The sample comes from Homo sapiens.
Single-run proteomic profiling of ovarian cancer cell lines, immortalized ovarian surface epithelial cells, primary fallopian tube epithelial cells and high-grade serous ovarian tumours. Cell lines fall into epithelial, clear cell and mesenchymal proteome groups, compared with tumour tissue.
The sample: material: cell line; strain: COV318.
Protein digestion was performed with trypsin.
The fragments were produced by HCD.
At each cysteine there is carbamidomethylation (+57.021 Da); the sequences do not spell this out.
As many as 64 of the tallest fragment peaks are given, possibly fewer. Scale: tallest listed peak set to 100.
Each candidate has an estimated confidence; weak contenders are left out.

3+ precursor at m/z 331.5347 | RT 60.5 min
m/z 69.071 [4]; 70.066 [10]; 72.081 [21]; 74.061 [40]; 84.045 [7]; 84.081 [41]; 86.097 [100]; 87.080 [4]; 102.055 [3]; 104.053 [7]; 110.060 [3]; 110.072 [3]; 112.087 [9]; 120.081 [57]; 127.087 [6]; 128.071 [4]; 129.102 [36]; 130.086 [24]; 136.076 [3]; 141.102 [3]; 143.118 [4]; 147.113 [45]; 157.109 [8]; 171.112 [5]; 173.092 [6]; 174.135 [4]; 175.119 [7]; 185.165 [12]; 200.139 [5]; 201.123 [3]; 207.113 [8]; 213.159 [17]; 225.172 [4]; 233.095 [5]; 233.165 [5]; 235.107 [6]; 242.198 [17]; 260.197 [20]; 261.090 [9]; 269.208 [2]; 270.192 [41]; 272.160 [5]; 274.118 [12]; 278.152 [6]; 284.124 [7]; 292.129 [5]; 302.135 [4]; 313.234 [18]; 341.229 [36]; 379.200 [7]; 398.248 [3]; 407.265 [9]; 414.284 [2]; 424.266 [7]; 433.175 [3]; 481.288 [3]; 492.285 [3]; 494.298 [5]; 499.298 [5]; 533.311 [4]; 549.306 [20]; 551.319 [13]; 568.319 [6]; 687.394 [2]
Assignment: RIATGSFLK
Probability: 99%
Modifications: none; Molecular formula: C45H77N13O12; Error: +0.8 ppm; Explained intensity: 72%; Backbone bonds with an ion: 7 of 8; Protein match: Bifunctional phosphoribosylaminoimidazole carboxylase/phosphoribosylaminoimidazole succinocarboxamide synthetase (PAICS, P22234); Organism: Homo sapiens; Measured neutral mass: 991.582 Da
Interpreted peaks: 74.061: y1++ | 84.081: Imm-K-NH3 | 86.097: Imm-L/I | 112.087: Imm-R-NH3 | 120.081: Imm-F | 127.087: b2-NH3++ | 129.102: y1-H2O | 130.086: y1-NH3 | 147.113: y1 | 173.092: internal AT | 207.113: internal SF-CO | 235.107: internal SF | 242.198: a2 | 260.197: y2 | 270.192: b2 | 274.118: internal GSF-H2O | 292.129: internal GSF | 313.234: a3 | 341.229: b3 | 407.265: y3 | 424.266: b4-H2O | 481.288: b5-H2O | 494.298: y4 | 499.298: b5 | 533.311: y5-H2O | 551.319: y5 | 568.319: b6-H2O